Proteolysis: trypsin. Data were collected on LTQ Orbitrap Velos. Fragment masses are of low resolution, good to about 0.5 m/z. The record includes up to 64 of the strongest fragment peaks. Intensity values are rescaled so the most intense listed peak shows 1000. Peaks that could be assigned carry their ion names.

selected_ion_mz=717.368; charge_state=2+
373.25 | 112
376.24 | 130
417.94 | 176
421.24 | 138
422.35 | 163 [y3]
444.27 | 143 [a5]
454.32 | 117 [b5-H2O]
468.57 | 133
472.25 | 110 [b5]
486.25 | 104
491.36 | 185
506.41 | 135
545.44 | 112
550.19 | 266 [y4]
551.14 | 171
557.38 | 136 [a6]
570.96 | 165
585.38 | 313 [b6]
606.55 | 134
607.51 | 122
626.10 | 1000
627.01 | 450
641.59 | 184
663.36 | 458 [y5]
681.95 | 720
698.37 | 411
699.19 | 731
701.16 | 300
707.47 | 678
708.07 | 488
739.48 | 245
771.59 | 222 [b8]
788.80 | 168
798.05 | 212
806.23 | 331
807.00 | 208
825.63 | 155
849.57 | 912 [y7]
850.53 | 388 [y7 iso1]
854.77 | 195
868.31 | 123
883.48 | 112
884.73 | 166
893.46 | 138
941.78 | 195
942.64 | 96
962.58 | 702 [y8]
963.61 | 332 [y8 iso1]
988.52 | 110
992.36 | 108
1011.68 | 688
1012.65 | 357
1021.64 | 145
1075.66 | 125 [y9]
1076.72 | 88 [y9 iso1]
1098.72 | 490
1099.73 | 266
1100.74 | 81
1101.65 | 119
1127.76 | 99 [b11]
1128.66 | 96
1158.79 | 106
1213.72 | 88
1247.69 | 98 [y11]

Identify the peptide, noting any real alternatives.
VSGDIISVIQDC[Carbamidomethyl]K
Certainty: 99%

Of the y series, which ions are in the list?
y3, y4, y5, y7, y8, y9 and y11.

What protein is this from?
Uncharacterized protein (POPTR_018G103700, A0A2K1WYW8, Populus trichocarpa), residues 179 to 191; it is shared, with other genes numbering 3.

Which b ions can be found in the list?
b5, b6, b8 and b11.